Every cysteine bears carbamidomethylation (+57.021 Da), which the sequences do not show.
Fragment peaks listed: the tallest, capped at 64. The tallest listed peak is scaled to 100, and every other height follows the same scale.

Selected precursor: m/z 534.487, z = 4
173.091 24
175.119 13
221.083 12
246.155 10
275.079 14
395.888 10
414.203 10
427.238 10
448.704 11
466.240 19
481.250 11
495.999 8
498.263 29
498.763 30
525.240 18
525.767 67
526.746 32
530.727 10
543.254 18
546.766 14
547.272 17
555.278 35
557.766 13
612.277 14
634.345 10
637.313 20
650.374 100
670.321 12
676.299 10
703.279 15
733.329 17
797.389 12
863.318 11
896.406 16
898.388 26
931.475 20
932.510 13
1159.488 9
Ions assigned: 175.119 = y(1) | 246.155 = y(2) | 650.374 = y(6) | 498.263 = y(9)^2+ | 555.278 = y(10)^2+ | 543.254 = b(4) | 703.279 = b(5) | 863.318 = b(6) | 546.766 = y(10)-17^2+ | 525.240 = b(4)-18 | 498.763 = y(9)^2+ isotope | 547.272 = y(10)-17^2+ isotope
First choice: EREQCCYNCGKPGHLAR
Confidence in the match: high, 99%
Mods: only the fixed ones
Calculated mass: 2133.9255 Da
Backbone bonds with an ion: 8 of 16
Neutral mass: 2133.919 Da

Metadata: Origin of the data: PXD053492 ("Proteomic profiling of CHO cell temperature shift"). The specimen is from Cricetulus griseus. Experimental condition: strain: CHO-K1 (monoclonal antibody producing); material: cells; medium: SFM-II; treatment: temperature shift to 31 °C. Digestion: trypsin. Instrument used: Orbitrap Eclipse. Fragmentation used: HCD.